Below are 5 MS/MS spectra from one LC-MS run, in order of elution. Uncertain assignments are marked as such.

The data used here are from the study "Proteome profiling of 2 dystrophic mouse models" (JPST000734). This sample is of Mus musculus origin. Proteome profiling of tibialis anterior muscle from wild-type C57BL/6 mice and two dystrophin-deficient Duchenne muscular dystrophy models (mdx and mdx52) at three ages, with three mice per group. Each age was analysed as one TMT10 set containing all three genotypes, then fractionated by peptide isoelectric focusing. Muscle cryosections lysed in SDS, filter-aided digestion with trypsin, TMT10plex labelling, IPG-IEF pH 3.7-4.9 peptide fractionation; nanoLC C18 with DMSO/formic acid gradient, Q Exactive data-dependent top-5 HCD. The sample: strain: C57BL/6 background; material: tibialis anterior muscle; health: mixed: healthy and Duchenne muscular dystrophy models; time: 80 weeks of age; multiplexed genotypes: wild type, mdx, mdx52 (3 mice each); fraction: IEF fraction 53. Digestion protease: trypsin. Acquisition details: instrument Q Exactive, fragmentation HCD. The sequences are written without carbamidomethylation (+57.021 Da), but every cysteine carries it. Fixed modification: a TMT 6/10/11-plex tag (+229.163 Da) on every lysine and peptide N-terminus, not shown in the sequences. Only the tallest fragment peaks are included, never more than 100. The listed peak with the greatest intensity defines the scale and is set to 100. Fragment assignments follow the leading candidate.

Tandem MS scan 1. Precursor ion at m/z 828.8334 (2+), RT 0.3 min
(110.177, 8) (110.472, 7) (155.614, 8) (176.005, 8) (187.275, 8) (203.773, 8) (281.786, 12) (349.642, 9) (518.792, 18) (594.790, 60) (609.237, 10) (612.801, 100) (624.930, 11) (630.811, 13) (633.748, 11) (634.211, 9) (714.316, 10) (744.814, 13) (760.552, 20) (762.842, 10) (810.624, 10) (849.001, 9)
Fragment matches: none
Proposed sequence: no reliable match

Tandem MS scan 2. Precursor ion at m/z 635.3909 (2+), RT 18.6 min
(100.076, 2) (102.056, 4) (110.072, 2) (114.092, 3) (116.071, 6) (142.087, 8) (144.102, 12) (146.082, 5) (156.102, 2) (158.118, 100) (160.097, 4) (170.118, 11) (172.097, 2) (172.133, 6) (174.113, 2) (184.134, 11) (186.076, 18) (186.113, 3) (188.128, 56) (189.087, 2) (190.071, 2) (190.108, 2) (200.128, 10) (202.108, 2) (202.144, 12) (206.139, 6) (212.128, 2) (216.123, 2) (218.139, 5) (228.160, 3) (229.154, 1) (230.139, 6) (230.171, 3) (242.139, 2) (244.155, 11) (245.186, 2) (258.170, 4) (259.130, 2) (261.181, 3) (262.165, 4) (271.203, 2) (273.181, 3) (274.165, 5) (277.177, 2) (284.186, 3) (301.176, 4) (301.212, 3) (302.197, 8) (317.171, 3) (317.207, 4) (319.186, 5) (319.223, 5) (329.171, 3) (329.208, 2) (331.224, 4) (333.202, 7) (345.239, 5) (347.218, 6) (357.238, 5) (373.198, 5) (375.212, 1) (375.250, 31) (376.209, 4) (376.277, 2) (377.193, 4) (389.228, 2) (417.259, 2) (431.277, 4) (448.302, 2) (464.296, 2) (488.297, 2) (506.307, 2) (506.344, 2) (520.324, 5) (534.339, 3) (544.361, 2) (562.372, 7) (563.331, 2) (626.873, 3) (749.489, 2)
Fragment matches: none
Proposed sequence: not identified

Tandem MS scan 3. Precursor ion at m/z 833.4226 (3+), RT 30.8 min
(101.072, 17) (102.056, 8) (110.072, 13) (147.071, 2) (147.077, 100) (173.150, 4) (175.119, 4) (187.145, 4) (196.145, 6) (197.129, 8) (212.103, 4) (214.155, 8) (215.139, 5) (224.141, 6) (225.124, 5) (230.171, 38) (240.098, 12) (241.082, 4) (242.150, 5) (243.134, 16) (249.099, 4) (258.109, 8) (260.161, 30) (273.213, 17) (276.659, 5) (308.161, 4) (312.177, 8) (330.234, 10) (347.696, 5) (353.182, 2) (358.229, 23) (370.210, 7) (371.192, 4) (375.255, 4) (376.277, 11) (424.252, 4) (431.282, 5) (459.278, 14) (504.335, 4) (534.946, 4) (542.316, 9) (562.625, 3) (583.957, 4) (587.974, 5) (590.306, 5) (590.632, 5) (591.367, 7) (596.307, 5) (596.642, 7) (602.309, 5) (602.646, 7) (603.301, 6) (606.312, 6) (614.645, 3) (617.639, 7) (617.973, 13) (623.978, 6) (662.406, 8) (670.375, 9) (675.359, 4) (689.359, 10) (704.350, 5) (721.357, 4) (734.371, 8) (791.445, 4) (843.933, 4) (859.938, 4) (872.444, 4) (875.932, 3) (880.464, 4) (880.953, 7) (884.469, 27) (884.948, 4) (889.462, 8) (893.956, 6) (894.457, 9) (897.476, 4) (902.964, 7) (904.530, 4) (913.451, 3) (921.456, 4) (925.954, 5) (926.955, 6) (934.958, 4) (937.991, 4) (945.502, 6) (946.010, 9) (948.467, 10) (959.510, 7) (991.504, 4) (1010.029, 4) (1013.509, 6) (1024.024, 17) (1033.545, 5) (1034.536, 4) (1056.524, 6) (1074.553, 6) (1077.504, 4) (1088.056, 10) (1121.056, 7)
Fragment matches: none
Proposed sequence: no confident match

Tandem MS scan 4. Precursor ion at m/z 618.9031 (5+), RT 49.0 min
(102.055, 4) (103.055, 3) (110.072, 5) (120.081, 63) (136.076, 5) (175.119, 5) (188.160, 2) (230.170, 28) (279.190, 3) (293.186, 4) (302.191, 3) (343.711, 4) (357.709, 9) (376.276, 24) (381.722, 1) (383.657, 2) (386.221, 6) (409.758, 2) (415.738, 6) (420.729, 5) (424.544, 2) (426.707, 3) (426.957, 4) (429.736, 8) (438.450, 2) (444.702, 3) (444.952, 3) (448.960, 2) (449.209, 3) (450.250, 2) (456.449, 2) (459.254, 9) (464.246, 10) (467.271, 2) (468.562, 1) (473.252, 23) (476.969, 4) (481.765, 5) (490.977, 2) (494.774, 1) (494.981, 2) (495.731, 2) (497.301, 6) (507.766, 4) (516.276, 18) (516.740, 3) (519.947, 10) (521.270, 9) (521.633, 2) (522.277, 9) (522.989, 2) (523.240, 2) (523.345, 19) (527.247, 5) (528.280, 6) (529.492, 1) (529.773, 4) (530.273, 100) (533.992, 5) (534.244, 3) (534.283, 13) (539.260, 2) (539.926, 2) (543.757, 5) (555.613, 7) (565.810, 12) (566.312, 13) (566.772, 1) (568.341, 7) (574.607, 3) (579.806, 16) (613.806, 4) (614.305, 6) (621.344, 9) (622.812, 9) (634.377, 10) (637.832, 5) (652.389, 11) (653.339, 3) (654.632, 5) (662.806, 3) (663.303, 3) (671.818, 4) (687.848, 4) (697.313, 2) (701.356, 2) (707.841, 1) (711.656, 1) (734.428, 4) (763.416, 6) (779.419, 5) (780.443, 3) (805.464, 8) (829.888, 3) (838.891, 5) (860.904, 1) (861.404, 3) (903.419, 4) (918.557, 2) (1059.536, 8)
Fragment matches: none
Proposed sequence: no reliable match

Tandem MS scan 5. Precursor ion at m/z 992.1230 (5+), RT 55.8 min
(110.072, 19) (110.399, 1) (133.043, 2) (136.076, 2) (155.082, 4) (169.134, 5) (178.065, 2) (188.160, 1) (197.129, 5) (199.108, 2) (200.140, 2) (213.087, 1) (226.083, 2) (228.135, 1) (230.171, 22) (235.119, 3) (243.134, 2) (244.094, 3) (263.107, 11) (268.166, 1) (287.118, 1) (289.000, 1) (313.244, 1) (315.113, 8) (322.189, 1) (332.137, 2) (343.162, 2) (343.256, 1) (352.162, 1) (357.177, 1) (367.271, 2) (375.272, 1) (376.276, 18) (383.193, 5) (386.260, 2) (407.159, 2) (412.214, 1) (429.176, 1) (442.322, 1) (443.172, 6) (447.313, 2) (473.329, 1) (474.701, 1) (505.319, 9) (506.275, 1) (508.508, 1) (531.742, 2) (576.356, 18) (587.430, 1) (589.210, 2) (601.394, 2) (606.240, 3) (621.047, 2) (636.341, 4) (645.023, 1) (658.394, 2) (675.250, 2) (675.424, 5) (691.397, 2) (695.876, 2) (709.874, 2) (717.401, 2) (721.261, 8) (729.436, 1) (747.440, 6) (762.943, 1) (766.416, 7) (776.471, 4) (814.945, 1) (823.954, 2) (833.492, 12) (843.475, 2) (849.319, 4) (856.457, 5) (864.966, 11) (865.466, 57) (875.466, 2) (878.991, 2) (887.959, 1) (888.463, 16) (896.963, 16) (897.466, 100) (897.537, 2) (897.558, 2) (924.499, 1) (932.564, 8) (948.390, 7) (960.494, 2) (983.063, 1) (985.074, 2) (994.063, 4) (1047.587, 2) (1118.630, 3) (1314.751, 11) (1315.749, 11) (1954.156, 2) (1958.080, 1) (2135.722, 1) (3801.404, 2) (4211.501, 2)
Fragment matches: none
Proposed sequence: none found